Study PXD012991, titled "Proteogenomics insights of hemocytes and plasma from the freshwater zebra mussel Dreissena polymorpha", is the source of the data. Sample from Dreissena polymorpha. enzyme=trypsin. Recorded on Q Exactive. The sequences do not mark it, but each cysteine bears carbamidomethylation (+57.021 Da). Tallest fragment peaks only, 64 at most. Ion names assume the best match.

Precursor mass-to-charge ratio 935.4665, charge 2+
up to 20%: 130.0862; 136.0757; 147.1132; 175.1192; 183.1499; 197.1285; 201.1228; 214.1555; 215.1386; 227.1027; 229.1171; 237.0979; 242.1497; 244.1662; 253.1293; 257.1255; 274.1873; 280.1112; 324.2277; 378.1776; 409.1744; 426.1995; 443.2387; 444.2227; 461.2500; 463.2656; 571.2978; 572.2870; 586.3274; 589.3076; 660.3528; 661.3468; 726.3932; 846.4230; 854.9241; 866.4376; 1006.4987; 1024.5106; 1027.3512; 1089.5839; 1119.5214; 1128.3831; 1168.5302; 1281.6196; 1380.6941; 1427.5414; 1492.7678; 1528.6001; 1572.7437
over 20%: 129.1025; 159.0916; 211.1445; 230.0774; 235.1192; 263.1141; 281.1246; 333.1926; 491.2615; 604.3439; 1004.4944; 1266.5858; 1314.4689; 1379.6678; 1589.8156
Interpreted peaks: y1-H2O at 129.1025 | y1-NH3 at 130.0862 | y1 at 147.1132 | immonium W at 159.0916 | int PL-CO at 183.1499 | int PL at 211.1445 | int HP at 235.1192 | a2 at 253.1293 | int QQ at 257.1255 | b2-H2O at 263.1141 | b2 at 281.1246 | int PLL at 324.2277 | y2 at 333.1926 | b3 at 378.1776 | y3-H2O at 443.2387 | y3-NH3 at 444.2227 | y3 at 461.2500 | a4 at 463.2656 | b4 at 491.2615 | y4-H2O at 571.2978 | y4-NH3 at 572.2870 | b5-H2O at 586.3274 | y4 at 589.3076 | b5 at 604.3439 | y5 at 660.3528 | y6 at 846.4230 | y14-H2O²⁺ at 854.9241 | b7 at 866.4376 | y8 at 1004.4944 | b9-H2O at 1006.4987 | b9 at 1024.5106 | y9 at 1119.5214 | y10 at 1266.5858 | b11 at 1281.6196 | y11 at 1379.6678 | y12 at 1492.7678 | y13 at 1589.8156
Top candidate: [+42.0106]-THPLLFDGTWAQQWK
Probability: 0.99
Modified residues: acetylation on the N-terminus
Theoretical neutral mass: 1868.9210 Da
Error: -1.3 ppm
Protein: Translation elongation factor EF1B beta/delta subunit guanine nucleotide exchange domain-containing protein (DPMN_124029, A0A9D4GVE3)
Location: 2-16
Neutral mass: 1868.918 Da
Order taken from the database: T1-H2, G8-T9